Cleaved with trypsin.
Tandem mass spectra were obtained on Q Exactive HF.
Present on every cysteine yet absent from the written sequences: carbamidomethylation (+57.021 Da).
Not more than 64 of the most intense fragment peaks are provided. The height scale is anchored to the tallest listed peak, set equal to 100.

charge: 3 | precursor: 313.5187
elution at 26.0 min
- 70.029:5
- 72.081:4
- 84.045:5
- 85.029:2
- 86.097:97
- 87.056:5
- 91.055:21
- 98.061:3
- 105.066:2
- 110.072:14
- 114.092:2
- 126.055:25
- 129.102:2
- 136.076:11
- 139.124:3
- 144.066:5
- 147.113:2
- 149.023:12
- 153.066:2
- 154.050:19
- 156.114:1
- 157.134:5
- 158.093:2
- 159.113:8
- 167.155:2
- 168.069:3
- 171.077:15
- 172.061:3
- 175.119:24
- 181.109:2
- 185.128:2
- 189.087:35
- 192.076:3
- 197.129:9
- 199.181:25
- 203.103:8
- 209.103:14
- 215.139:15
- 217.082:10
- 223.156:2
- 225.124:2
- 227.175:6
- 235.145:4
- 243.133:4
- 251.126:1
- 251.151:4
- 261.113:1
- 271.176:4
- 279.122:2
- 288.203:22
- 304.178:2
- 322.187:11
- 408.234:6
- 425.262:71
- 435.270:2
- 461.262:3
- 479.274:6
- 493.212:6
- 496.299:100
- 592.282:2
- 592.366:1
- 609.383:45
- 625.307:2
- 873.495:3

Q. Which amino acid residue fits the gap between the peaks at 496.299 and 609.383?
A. Gap of 113.084 observed, consistent with residue mass 113.084 for leucine or isoleucine (L/I).

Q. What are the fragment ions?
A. {"y1": 175.12, "y2": 288.20, "y3": 425.26, "y4": 496.30, "y5": 609.38, "b2": 217.08, "y1-NH3": 158.09, "y2-NH3": 271.18, "y3-NH3": 408.23, "y4-NH3": 479.27, "a2": 189.09, "internal LA-CO": 157.13, "internal AH-CO": 181.11, "internal LA": 185.13, "internal LL-CO": 199.18, "internal AH": 209.10, "internal EL-CO": 215.14, "internal HL-CO": 223.16, "internal EL-H2O": 225.12, "internal LL": 227.18, "internal EL": 243.13, "internal HL": 251.15, "internal LAH": 322.19, "internal LLAH": 435.27, "immonium E-H2O": 84.05, "immonium L/I": 86.10, "immonium H": 110.07}

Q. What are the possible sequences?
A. SELLAHLR
Probability: 99%

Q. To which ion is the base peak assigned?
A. It is y4 at m/z 496.299: the last 4 residues (AHLR), charge 1+.

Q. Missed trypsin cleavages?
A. None present.